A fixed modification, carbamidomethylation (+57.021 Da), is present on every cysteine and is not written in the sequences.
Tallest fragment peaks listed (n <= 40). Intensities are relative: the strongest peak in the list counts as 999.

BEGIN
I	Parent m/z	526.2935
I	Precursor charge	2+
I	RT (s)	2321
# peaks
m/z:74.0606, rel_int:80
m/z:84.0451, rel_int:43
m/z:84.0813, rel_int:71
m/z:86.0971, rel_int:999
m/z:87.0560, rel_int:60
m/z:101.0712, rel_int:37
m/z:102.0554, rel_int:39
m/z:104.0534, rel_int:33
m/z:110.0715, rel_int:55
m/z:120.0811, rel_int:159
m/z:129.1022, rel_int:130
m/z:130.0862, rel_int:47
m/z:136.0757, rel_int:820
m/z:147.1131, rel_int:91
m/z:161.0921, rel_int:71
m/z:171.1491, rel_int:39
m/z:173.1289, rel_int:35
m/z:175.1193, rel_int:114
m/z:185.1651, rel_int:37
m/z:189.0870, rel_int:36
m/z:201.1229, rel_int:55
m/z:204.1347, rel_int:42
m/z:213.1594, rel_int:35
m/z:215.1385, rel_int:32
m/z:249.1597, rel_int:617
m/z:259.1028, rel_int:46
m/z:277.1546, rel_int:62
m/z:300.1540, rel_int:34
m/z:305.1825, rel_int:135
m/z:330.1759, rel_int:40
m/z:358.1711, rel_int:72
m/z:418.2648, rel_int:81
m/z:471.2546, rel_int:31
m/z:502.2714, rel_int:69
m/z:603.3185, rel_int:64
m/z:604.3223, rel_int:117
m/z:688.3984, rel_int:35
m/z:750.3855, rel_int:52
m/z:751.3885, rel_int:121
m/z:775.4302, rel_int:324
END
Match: YISGNVLTGK
How sure: confident
PTMs: none
Elemental formula: C47H78N12O15
Theoretical neutral mass: 1050.5710 Da
Mass error: +1.4 ppm
Intensity explained: 77%
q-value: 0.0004
Precursor neutral mass: 1050.572 Da
Peak identities: 147.1131 is y1, 204.1347 is y2, 305.1825 is y3, 418.2648 is y4, 688.3984 is y7, 775.4302 is y8, 277.1546 is b2, 129.1022 is y1-H2O, 130.0862 is y1-NH3, 249.1597 is a2, 173.1289 is internal IS-CO, 185.1651 is internal VL-CO, 201.1229 is internal IS, 213.1594 is internal VL, 215.1385 is internal LT, 259.1028 is internal SGN, 358.1711 is internal SGNV, 74.0606 is imm T, 84.0813 is imm K-NH3, 86.0971 is imm L/I, 87.0560 is imm N, 136.0757 is imm Y

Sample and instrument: Conditions of this sample: organism: human gut metagenome; material: feces; clinical group: healthy; extract: protein fraction from sequential DNA/RNA/protein extraction, in-gel tryptic digest. The protease used was trypsin. Tandem mass spectra were obtained on Q Exactive HF.